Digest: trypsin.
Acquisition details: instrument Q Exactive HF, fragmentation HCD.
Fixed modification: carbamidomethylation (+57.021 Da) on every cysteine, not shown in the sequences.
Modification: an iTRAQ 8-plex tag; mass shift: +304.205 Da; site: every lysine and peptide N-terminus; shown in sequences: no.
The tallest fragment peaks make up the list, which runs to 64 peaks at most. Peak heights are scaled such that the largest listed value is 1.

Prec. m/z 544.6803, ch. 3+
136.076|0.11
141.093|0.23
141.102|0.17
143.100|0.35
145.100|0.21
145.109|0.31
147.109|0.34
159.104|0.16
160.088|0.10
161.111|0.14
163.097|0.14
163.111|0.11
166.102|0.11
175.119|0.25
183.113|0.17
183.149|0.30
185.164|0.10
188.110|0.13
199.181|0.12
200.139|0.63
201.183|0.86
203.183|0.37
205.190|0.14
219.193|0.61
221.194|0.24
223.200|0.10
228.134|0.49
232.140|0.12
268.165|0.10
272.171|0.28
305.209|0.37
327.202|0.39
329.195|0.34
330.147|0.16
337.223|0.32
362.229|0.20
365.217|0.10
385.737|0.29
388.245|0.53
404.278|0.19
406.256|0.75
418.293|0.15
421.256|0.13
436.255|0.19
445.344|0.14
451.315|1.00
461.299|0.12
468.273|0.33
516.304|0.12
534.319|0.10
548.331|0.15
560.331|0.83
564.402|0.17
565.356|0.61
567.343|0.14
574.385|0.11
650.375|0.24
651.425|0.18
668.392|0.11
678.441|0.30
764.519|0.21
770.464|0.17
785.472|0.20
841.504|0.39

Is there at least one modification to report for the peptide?
None.

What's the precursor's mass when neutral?
First m/z − 1.00728, then × 3: 1631.019 Da.

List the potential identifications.
TPGPIAIINK
Confidence: confident
Other candidates: none close

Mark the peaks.
451.315 → y1
560.331 → b3
406.256 → b1
565.356 → y2
841.504 → b6
305.209 → tag ion
678.441 → y3
436.255 → internal-PGPIA
770.464 → b5
548.331 → y2-NH3
365.217 → internal-PGPI
268.165 → internal-GPI

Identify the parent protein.
Transketolase (MAE_61820, B0JKF0), residues 244 to 253.